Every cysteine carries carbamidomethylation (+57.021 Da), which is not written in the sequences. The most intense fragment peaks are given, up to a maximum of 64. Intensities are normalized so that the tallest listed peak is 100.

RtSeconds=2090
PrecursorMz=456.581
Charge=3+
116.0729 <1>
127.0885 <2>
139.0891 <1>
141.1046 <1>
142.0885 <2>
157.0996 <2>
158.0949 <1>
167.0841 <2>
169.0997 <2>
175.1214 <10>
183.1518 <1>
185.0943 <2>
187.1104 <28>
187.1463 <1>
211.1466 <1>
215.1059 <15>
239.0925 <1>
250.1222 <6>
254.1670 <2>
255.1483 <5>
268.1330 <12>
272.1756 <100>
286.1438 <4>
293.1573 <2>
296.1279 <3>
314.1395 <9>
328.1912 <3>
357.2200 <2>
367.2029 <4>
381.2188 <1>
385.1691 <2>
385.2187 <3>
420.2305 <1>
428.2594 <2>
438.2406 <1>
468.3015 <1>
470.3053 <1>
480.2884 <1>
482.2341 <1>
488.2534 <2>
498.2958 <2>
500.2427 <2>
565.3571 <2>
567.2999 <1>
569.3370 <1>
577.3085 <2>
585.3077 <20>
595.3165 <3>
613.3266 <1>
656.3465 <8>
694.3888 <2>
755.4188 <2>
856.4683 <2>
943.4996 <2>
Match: DVLPSTVAPTDPR
Est. probability: 0.99
Chemical formula: C59H98N16O21
Intensity explained: 86%
Cleavages seen: 10 of 12
Protein: Sterile alpha motif domain-containing protein 7 (SAMD7, Q7Z3H4)
Protein's organism: Homo sapiens
Residues whose order the peaks leave open: D1-V2, T10-D11
Annotated peaks: {"175.12": "y1", "272.18": "y2", "488.25": "y4", "585.31": "y5", "293.16": "y5^2", "656.35": "y6", "755.42": "y7", "856.47": "y8", "943.50": "y9", "385.22": "y11^3", "215.11": "b2", "328.19": "b3", "613.33": "b6", "158.09": "y1-NH3", "254.17": "y2-H2O", "255.15": "y2-NH3", "567.30": "y5-H2O", "595.32": "b6-H2O", "694.39": "b7-H2O", "187.11": "a2", "141.10": "internal-AP-CO", "157.10": "internal-PS-CO", "167.08": "internal-PS-H2O", "169.10": "internal-AP", "183.15": "internal-LP-CO", "185.09": "internal-PS", "211.15": "internal-LP", "268.13": "internal-PST-H2O", "286.14": "internal-PST", "296.13": "internal-PTD-H2O", "314.14": "internal-PTD"}

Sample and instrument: Species of origin: Homo sapiens. Digestion protease: trypsin. Precursors were fragmented using HCD.